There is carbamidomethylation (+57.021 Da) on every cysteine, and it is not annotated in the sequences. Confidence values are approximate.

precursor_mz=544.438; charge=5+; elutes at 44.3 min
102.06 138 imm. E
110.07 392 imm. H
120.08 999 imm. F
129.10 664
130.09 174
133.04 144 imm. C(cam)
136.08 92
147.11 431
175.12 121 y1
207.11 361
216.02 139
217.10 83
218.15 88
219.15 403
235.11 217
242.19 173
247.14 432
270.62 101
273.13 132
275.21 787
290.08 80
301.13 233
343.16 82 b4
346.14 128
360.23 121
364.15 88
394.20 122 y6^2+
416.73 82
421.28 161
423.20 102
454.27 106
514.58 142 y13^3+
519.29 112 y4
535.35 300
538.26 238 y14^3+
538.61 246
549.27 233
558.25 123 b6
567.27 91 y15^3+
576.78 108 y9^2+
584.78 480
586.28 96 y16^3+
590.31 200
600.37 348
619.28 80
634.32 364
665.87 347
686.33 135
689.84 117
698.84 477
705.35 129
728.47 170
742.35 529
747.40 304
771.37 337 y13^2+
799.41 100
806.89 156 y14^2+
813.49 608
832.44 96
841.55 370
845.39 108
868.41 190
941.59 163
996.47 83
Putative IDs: {"PSGTSQCEDGSAGGFQHLDMHSEKR": "90%"}
Modified residues: only the fixed ones
Formula: C109H168N36O42S2
Theoretical neutral mass: 2717.1558 Da
Share of listed intensity explained: 23%
Cleavages seen: 10 of 24
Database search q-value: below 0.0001
Observed mass: 2717.154 Da
Residues the ladder does not order: P1-T4, S5-Q6, C7-D9, G13-Q16, H17-D19, M20-H21, S22-K24
Likely interfering peptide: FVIKPIDKK (2+, m/z 544.35): y1 147.11, b2 247.14, y2 275.21, b3 360.23, y5 600.37, y6 728.47, b7 813.49, y7 841.55, b8 941.59

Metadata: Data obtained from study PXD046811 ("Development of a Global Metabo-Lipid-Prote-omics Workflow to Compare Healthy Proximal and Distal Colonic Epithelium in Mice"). This sample is of Mus musculus origin. Conditions of this sample: genotype: wild type; health: healthy. Proteins were digested with trypsin. Setup: Q Exactive HF-X, HCD.